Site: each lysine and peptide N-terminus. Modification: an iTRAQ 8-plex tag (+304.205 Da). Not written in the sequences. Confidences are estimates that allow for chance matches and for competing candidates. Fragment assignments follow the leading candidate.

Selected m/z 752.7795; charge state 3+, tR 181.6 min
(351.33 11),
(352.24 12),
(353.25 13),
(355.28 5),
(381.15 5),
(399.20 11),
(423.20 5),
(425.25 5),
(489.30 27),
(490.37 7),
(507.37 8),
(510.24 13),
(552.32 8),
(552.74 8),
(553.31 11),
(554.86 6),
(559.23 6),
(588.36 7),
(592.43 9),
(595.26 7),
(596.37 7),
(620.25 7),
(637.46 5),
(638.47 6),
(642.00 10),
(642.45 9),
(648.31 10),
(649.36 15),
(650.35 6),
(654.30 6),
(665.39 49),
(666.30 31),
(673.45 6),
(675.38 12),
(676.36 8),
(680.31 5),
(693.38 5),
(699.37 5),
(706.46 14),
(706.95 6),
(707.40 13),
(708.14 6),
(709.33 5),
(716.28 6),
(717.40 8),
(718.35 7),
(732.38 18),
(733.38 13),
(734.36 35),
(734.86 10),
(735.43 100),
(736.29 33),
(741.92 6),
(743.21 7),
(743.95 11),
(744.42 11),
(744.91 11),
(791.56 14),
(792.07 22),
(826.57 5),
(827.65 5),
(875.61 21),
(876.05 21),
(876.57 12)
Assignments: y3 = 489.30; b16-H2O(2+) = 875.61; y6 = 732.38; b12(2+) = 706.46; b14(2+) = 791.56; y5 = 675.38; b11(2+) = 642.00; b10(2+) = 592.43; y3 13C = 490.37
Top hit: LVVIGAGVIGVELGSVWQR
Posterior probability: 0.90
Formula: C97[13C]7H174N27[15N]O27
Calculated mass: 2255.3308 Da
Precursor error: -6.3 ppm
Explained intensity: 16%
Bonds covered: 6 of 18
Taxon: Mus musculus

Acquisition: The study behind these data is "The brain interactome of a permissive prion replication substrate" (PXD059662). The sample material stems from Mus musculus. Sample details: material: brain; treatment: in vivo formaldehyde crosslinking (transcardiac perfusion); extract: anti-PrP immunoprecipitation eluate (HuM-D18 Fab), tryptic peptides. Proteins were cut into peptides with trypsin. MS2 spectra: CID, acquired on Orbitrap Fusion. Low-resolution MS/MS; allow 0.5 m/z on fragment masses.